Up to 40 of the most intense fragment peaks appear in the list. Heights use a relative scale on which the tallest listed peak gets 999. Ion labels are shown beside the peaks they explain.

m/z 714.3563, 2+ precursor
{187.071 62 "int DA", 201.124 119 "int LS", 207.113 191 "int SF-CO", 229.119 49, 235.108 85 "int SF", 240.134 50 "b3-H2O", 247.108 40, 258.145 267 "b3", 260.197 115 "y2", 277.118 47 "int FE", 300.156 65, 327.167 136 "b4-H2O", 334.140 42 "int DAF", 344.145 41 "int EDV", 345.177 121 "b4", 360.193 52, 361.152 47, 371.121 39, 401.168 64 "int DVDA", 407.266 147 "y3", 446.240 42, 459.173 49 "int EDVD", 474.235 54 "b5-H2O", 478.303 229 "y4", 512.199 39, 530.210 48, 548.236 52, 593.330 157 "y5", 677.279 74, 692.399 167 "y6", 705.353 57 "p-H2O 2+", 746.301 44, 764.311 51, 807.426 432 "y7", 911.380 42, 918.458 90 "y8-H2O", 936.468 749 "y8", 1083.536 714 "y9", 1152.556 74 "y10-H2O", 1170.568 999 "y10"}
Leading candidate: SGLSFEDVDAFIK (prob. 0.99)
Bonds covered: 9 of 12; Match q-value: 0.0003; Protein match: Nucleoporin NIC96 (NIC96, P34077); Taxon: Saccharomyces cerevisiae; Observed mass: 1426.698 Da

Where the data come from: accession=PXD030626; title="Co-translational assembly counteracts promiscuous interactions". Sample organism: Saccharomyces cerevisiae. The sample: material: affinity pull-down eluate. Proteolysis: trypsin. For these measurements the instrument was Orbitrap Fusion Lumos. Processing: isotope clusters collapsed and converted to charge 1; other peaks left as measured.